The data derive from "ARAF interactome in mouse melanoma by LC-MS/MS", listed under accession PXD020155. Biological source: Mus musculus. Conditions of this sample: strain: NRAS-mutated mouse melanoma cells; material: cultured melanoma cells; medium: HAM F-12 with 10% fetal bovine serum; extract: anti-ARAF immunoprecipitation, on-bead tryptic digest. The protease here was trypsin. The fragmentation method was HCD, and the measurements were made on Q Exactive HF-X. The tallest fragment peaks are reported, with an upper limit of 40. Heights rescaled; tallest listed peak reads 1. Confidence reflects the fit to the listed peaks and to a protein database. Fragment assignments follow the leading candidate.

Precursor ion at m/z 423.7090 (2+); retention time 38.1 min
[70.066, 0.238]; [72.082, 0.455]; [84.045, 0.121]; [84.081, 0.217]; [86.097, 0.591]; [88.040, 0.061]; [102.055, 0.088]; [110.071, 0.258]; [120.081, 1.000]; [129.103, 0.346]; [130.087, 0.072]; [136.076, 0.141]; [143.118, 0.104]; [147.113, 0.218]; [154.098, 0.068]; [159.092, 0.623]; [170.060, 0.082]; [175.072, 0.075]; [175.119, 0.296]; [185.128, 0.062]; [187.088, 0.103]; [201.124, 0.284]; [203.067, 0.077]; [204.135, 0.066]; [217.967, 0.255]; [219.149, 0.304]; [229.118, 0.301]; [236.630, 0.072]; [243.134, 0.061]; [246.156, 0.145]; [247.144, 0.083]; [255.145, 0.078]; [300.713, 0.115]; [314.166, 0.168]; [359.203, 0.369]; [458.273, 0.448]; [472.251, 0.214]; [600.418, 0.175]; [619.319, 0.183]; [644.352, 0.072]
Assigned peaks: 159.092 -> immonium W; 72.082 -> immonium V; 458.273 -> y4; 359.203 -> y3; 175.119 -> y1; 70.066 -> immonium P; 314.166 -> y5-NH3++; 255.145 -> y2-NH3; 203.067 -> b2; 175.072 -> a2; 644.352 -> y5; 88.040 -> a1
ID: DSWVSPR - high, 90%
PTMs: none; Elemental formula: C37H55N11O12; Theoretical neutral mass: 845.4032 Da; Precursor error: +0.3 ppm; Share of listed intensity explained: 34%; Observed mass: 845.403 Da